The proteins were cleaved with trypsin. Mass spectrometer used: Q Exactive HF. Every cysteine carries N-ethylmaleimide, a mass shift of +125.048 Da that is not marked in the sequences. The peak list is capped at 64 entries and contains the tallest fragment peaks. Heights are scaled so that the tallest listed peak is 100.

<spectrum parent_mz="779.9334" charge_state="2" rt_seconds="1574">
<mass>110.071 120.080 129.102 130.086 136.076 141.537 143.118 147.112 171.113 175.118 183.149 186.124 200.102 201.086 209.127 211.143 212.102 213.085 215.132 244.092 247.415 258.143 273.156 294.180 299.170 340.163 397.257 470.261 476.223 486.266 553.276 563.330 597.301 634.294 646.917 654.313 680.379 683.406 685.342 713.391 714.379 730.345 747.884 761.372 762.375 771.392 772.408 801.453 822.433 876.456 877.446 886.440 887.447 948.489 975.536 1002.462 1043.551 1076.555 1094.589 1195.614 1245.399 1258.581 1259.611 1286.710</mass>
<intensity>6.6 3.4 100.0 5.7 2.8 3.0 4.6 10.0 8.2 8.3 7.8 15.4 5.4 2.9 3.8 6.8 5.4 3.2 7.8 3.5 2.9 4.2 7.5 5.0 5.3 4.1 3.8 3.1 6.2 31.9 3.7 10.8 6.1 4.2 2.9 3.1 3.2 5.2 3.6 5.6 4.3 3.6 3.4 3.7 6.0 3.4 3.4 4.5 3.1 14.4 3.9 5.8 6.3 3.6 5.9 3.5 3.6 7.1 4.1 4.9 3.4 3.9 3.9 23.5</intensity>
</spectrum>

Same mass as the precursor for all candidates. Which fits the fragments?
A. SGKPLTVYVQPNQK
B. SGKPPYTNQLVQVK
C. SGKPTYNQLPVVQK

Option A. Matched b and y fragment ions: 8 for A, 3 for B and 3 for C.

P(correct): 0.99
Identified fragments: 129.102 = y1-H2O+ | 130.086 = y1-NH3+ | 136.076 = Y immonium | 147.112 = y1+ | 258.143 = y2-NH3+ | 273.156 = b3+ | 340.163 = int QPN | 486.266 = y4+ | 597.301 = y5-NH3+ | 683.406 = b7+ | 713.391 = y6+ | 876.456 = y7+ | 975.536 = y8+ | 1286.710 = y11+